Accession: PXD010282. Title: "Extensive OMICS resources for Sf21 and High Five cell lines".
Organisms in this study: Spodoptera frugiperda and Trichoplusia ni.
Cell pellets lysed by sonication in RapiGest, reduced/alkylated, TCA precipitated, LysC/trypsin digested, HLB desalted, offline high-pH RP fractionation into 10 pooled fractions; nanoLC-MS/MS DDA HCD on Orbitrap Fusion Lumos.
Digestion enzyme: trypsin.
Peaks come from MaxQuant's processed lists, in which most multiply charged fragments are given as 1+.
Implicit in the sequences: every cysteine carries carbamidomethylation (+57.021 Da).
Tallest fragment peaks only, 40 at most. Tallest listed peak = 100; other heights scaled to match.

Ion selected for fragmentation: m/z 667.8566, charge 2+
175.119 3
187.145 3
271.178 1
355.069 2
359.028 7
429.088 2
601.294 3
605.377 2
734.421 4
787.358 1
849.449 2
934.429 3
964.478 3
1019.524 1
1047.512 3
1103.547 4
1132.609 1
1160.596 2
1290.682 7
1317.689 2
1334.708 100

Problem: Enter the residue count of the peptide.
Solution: Residue count: 11.

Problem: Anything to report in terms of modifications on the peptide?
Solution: Negative.

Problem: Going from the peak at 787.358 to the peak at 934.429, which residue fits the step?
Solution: The peaks are 147.071 apart, matching phenylalanine (F) with residue mass 147.068.

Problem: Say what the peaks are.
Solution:
175.12,y1
187.15,a2
271.18,y2-NH3
601.29,b5
605.38,y5
734.42,y6
787.36,b7
849.45,y7
934.43,b8
964.48,y8
1019.52,a9
1047.51,b9
1103.55,y9-NH3
1160.60,b10
1334.71,precursor

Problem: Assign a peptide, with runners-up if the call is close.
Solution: {"TLRDDEGFLLR": 0.99}